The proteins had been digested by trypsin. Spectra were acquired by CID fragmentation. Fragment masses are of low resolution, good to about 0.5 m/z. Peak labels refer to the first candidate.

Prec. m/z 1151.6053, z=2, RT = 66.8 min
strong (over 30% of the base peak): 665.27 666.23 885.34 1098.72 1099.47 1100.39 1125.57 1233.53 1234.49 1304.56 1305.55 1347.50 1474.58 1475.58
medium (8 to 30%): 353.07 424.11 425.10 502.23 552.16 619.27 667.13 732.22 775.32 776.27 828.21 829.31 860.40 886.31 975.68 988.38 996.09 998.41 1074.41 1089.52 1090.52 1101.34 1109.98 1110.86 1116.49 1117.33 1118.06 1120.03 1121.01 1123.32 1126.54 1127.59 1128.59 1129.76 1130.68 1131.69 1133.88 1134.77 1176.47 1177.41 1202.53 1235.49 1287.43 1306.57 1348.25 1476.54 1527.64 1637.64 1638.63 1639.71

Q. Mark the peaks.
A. y4 (502.23), y7 (775.32), y9 (988.38), y10 (1089.52), y11 (1176.47), y12 (1233.53), y13 (1304.56), y15 (1474.58), y16 (1637.64), y19(2+) (975.68), b4 (353.07), b5 (424.11), b6 (552.16), b7 (665.27), b8 (828.21), b9 (885.34), b10 (998.41), b16 (1527.64), b5 M+1 (425.10), b7 M+1 (666.23), y7 M+1 (776.27), b8 M+1 (829.31), b9 M+1 (886.31), y11 M+1 (1177.41), y12 M+1 (1234.49), y13 M+1 (1305.55), y15 M+1 (1475.58), y16 M+1 (1638.63)

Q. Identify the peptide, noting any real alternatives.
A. [Gln->pyro-Glu]-QAGIAQLYGIAGSTNVTGDQVKK
How sure: near certain

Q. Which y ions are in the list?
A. y4, y7, y9, y10, y11, y12, y13, y15, y16 and y19.

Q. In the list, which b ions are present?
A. b4, b5, b6, b7, b8, b9, b10 and b16.